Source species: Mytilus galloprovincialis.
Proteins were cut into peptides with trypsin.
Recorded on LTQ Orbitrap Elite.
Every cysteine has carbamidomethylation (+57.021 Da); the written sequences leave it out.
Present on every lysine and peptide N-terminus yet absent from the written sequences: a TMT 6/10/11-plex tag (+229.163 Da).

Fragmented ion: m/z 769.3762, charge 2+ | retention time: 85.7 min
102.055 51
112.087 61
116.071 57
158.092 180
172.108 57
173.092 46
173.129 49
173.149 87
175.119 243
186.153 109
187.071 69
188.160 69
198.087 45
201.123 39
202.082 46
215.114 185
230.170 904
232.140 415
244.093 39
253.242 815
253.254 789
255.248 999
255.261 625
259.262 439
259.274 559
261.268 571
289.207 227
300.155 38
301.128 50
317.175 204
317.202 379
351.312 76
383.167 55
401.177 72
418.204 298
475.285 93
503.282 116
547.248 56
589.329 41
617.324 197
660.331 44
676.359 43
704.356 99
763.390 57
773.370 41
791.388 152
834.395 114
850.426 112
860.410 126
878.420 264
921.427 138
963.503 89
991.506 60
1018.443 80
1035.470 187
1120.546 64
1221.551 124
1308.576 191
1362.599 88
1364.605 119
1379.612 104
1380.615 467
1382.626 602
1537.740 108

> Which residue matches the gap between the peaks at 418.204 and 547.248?
The separation is 129.044, consistent with glutamate (E) at residue mass 129.043.

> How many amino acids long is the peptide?
The peptide has 12 residues.

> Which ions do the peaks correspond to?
{"Imm-E": 102.055, "Imm-R-NH3": 112.087, "y1-NH3+": 158.092, "y1+": 175.119, "y2-NH3+": 215.114, "intact tag": 230.170, "y2+": 232.140, "GEG internal": 244.093, "a1+": 289.207, "LEG internal": 300.155, "b1+": 317.202, "y4-NH3+": 401.177, "y4+": 418.204, "a2+": 475.285, "b2+": 503.282, "y5+": 547.248, "a3+": 589.329, "b3+": 617.324, "y6+": 660.331, "a4+": 676.359, "b4+": 704.356, "a5+": 763.390, "b5-H2O+": 773.370, "b5+": 791.388, "y8+": 834.395, "a6+": 850.426, "b6-H2O+": 860.410, "b6+": 878.420, "y9+": 921.427, "a7+": 963.503, "b7+": 991.506, "y10-NH3+": 1018.443, "y10+": 1035.470, "b8+": 1120.546, "y11+": 1221.551, "p+": 1537.740}

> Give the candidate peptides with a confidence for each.
SWNSSSLEGEGR (almost certain, 99%)

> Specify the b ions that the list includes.
b1, b2, b3, b4, b5, b6, b7 and b8.

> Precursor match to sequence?
Since the calculated m/z is 769.3758, the error works out to +0.5 ppm.

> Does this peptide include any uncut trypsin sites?
Zero.

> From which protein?
Small subunit ribosomal protein S24 (MGAL_10B052078, A0A8B6DB72), residues 76 to 87.